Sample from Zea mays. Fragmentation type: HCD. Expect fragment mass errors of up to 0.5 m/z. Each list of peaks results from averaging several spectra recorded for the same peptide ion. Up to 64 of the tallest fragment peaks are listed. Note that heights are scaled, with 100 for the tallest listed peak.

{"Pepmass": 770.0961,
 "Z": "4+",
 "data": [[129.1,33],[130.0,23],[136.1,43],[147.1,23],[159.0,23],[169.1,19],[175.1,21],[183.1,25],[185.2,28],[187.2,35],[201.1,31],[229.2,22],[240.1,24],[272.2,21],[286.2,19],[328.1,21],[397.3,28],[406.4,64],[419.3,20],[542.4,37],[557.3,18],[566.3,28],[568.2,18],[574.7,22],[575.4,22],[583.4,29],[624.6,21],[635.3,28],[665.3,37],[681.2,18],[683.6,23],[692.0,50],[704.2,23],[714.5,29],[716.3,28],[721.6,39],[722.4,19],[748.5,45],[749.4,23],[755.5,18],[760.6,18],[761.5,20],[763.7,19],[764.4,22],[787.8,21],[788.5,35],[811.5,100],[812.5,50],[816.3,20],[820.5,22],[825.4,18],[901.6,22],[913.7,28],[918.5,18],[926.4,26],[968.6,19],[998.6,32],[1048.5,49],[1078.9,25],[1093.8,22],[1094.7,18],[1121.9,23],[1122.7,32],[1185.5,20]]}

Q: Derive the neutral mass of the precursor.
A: 3076.355 Da [(m/z − 1.00728) × 4].

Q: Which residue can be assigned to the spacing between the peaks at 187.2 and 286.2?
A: The distance between the peaks is 99.0, which fits the residue mass of valine (V), 99.1.

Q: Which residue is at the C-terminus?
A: Lysine (K).

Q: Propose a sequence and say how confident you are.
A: EGVEC[+57.0215]M[+15.9949]LSC[+57.0215]GLWLHNADYDPMTHVVK 0.99

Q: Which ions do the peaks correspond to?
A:
y1 147.1
y5 583.4
y6 714.5
y7 811.5
y7(2+) 406.4
y8 926.4
y14(2+) 820.5
y15(2+) 913.7
y17(2+) 998.6
y18(2+) 1078.9
y19(3+) 748.5
b2 187.2
b3 286.2
b5 575.4
y1-18 129.1
b2-18 169.1
b4-18 397.3
b5-18 557.3
Imm-Y 136.1
y7+i 812.5

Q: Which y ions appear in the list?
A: y1, y5, y6, y7, y8, y14, y15, y17, y18 and y19.

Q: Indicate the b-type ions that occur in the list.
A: b2, b3 and b5.

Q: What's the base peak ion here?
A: m/z: 811.5 | Ion: y7 | Description: the last 7 residues (PMTHVVK), charge 1+